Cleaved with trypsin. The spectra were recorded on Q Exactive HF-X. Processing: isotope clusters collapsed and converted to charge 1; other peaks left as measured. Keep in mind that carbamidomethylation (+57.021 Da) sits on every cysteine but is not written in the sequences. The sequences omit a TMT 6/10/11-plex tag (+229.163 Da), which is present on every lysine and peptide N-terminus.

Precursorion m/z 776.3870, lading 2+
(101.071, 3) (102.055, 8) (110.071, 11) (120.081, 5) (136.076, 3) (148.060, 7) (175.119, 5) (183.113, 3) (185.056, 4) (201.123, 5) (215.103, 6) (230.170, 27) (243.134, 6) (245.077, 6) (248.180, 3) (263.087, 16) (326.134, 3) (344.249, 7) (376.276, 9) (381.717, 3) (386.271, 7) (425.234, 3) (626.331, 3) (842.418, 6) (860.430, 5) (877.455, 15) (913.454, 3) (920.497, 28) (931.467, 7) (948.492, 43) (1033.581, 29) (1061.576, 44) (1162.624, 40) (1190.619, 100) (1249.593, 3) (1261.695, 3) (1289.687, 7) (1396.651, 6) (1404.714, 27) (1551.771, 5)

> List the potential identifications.
RPCFSALEVDE
Posterior probability: 99%

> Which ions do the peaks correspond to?
b8	1190.619
b7	1061.576
b6	948.492
a8	1162.624
a7	1033.581
a6	920.497
cleaved tag	230.170
b10	1404.714
y2	263.087
b5	877.455
Imm-E	102.055
b6-NH3	931.467
b1	386.271
b9	1289.687
y1	148.060
y2-H2O	245.077
internal-LE	243.134
internal-VD	215.103
b5-NH3	860.430
Imm-F	120.081
precursor	1551.771
b3-NH3	626.331
a9	1261.695

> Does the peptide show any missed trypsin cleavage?
Missed cleavages: none.

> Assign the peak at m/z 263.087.
Peak m/z 263.087 -> y2: the last 2 residues (DE), charge 1+.

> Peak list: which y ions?
y1 and y2.

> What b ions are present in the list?
b1, b5, b6, b7, b8, b9 and b10.